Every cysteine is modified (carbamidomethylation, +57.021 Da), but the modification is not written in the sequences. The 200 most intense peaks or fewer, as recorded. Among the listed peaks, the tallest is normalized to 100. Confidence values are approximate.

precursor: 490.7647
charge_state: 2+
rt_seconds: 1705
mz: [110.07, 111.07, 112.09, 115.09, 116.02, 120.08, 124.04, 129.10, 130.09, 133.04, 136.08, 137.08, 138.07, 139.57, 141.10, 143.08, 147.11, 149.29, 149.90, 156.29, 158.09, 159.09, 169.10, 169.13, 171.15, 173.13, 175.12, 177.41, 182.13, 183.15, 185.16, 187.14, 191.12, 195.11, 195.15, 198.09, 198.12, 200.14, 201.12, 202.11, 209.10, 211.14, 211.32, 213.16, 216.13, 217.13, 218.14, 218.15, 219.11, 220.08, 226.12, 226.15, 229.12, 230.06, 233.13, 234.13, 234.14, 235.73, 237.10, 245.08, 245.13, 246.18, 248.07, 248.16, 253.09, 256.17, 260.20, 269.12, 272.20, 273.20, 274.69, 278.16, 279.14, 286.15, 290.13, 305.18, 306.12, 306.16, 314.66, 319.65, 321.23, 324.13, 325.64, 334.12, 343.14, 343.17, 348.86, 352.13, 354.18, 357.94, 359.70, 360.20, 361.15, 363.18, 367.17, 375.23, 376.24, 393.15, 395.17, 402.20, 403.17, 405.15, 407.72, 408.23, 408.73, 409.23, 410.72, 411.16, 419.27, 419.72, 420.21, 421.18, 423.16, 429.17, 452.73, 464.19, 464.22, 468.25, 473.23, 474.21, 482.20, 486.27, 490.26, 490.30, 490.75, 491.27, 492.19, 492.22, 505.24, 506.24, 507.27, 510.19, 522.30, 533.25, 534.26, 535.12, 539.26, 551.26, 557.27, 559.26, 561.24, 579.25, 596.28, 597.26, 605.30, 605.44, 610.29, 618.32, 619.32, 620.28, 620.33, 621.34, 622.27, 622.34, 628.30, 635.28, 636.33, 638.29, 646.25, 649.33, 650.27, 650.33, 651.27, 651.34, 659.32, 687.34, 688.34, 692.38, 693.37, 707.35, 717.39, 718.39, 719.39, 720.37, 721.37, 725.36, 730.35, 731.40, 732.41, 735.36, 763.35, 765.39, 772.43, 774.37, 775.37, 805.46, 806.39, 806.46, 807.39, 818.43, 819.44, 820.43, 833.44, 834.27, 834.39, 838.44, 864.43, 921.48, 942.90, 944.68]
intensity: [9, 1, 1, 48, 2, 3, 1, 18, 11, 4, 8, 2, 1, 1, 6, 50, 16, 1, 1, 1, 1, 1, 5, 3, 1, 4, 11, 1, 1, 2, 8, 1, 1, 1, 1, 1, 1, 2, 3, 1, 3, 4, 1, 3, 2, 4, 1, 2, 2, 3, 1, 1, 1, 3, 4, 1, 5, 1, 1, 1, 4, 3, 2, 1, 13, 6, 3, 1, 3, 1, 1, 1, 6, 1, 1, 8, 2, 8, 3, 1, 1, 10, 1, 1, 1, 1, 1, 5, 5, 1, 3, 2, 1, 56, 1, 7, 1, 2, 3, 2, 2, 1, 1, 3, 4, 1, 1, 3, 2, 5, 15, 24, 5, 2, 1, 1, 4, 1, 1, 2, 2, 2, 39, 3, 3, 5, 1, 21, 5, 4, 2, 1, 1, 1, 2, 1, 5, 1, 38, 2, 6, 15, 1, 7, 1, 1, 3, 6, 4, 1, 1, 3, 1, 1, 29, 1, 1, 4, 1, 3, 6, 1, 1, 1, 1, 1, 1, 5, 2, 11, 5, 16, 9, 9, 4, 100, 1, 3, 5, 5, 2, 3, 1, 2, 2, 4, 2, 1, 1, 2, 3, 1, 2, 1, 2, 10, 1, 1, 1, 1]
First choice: (carb)-VLPAHDASK, probability 90%
Calculated monoisotopic mass: 979.5087 Da | Precursor mass error: +6.3 ppm | Share of listed intensity explained: 59% | Backbone bonds with an ion: 8 of 8 | Species: Homo sapiens | Neutral mass: 979.515 Da
Explained peaks:
110.07  imm(H)
111.07  imm(H) 13C
115.09  a1
129.10  y1-H2O
130.09  y1-NH3
141.10  internal PA-CO
143.08  b1
147.11  y1
169.10  internal PA
183.15  internal LP-CO
209.10  internal AH
211.14  internal LP
216.13  y2-H2O
234.14  y2
253.09  internal HD
256.17  b2
279.14  y5++
305.18  y3
306.16  internal PAH
314.66  y6++
324.13  internal AHD
354.18  y7-H2O++
363.18  y7++
395.17  internal AHDA
402.20  y4-H2O
410.72  y8-H2O++
411.16  internal HDAS
419.72  y8++
420.21  y4
421.18  internal PAHD
492.22  internal PAHDA
539.26  y5-H2O
557.27  y5
579.25  internal PAHDAS
610.29  y6-H2O
628.30  y6
707.35  y7-H2O
725.36  y7
838.44  y8

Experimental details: The sample is from Homo sapiens. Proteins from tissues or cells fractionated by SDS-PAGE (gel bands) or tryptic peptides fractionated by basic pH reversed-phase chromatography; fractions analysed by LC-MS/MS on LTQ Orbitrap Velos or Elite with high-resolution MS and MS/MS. Enzymatic digestion was performed using trypsin. The fragmentation method was HCD.